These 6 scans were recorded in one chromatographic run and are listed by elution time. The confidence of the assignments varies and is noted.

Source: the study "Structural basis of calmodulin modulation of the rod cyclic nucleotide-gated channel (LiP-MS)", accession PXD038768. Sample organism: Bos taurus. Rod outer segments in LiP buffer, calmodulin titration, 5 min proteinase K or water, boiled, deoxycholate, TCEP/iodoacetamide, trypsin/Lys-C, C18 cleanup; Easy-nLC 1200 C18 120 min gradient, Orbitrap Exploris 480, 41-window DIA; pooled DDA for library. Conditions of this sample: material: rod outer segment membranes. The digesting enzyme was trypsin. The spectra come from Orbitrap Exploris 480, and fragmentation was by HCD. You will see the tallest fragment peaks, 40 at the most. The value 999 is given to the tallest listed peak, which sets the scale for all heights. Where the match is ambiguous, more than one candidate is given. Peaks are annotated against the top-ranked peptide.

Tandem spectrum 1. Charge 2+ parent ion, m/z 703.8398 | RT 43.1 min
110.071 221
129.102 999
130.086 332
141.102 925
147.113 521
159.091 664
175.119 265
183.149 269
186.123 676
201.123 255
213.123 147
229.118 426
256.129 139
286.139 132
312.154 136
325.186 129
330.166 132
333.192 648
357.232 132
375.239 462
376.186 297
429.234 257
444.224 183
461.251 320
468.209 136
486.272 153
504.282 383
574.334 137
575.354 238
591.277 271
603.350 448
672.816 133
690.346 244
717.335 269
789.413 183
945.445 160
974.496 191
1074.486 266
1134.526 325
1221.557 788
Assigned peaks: 147.113 is y1, 333.192 is y2, 591.277 is y4, 690.346 is y5, 789.413 is y6, 974.496 is y8, 1134.526 is y9, 1221.557 is y10, 186.123 is b1, 717.335 is b6, 945.445 is b8, 1074.486 is b9, 129.102 is y1-H2O, 130.086 is y1-NH3, 444.224 is y3-H2O, 256.129 is b2-NH3, 201.123 is VE-CO internal, 229.118 is VE internal, 159.091 is imm W
Best match: [Carbamidomethyl]-KSC[Carbamidomethyl]GQVVEEWK
Probability: 50%
Also possible: K[Carbamidomethyl]SC[Carbamidomethyl]GQVVEEWK - 40%
The doubt is over which residue is modified.

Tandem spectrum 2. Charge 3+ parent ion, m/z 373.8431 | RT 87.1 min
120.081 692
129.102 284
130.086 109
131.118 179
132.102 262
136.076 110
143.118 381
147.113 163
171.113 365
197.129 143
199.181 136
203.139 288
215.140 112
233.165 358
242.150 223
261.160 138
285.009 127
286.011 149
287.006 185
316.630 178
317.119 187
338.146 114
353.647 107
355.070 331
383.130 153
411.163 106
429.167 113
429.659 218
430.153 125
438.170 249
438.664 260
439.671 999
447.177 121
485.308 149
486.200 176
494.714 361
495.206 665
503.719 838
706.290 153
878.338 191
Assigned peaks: 147.113 is y1, 447.177 is y7²⁺, 503.719 is y8²⁺, 129.102 is y1-H2O, 130.086 is y1-NH3, 438.170 is y7-H2O²⁺, 438.664 is y7-NH3²⁺, 494.714 is y8-H2O²⁺, 495.206 is y8-NH3²⁺, 199.181 is a2, 120.081 is imm F
Best match: LLQDFFNGK, carrying a calcium ion in place of two protons (+37.947 Da) at an undetermined site
Probability: 25%

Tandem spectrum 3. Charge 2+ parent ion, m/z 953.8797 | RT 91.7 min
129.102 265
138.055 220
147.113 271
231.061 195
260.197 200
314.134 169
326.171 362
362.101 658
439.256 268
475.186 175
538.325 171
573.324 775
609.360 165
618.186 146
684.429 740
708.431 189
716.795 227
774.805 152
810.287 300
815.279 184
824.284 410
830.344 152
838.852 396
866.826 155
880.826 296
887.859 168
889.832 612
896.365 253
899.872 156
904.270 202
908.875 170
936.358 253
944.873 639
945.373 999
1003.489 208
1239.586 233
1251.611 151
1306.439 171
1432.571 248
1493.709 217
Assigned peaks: 147.113 is y1, 260.197 is y2, 573.324 is y5, 1003.489 is y9, 1432.571 is y12, 716.795 is y12²⁺, 838.852 is y14²⁺, 896.365 is y15²⁺, 231.061 is b2, 362.101 is b3, 475.186 is b4, 904.270 is b7, 129.102 is y1-H2O, 830.344 is y14-NH3²⁺, 887.859 is y15-NH3²⁺, 944.873 is p-H2O²⁺, 945.373 is p-NH3²⁺, 314.134 is PSE internal
Best match: DDMIFEDC[Carbamidomethyl]GNVPSELK with a calcium ion in place of two protons (+37.947 Da) (unlocalised)
Probability: 90%

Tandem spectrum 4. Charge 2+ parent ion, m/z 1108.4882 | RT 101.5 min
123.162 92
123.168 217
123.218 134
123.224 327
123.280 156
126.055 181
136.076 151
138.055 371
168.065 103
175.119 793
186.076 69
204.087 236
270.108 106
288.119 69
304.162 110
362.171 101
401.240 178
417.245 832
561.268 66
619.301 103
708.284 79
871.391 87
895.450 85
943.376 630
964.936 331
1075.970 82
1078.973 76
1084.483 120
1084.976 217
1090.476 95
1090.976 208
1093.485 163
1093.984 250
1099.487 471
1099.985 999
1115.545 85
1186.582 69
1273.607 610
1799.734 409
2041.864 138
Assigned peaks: 175.119 is y1, 304.162 is y2, 417.245 is y3, 619.301 is y5, 895.450 is y7, 1115.545 is y9, 1186.582 is y10, 1273.607 is y11, 964.936 is y16²⁺, 288.119 is b3, 943.376 is b8, 1799.734 is b16, 2041.864 is b18, 270.108 is b3-H2O, 1099.487 is p-H2O²⁺, 1099.985 is p-NH3²⁺, 136.076 is imm Y
Best match: ASEYQLNDSAGYYLSDLER with a sodium ion in place of a proton (+21.982 Da) (unlocalised)
Probability: 90%

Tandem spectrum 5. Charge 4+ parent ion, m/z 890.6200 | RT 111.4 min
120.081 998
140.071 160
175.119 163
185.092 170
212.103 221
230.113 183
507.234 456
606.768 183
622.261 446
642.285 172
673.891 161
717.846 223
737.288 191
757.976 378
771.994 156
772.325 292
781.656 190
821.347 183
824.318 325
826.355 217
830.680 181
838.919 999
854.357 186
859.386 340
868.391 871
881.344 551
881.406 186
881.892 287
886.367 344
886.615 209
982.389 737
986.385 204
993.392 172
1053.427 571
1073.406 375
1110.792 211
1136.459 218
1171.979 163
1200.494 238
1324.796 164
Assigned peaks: none
Best match: no reliable match

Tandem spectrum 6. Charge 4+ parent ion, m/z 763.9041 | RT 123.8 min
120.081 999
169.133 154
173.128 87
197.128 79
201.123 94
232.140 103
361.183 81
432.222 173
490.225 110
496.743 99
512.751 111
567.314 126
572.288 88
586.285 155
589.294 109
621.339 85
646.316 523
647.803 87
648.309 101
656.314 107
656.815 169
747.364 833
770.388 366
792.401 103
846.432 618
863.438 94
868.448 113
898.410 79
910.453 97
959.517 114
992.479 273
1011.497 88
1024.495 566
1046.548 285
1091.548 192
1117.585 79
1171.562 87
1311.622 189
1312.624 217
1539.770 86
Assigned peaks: 898.410 is y9, 1011.497 is y10, 1539.770 is y15, 770.388 is y15²⁺, 868.448 is y17²⁺, 621.339 is b6, 792.401 is b8, 863.438 is b9, 432.222 is b9²⁺, 992.479 is b10, 496.743 is b10²⁺, 1091.548 is b11, 120.081 is imm F
Best match: HIADLAGNAEVILPVPAFNVINGGSH[Carbamidomethyl]AGNK
Probability: 35%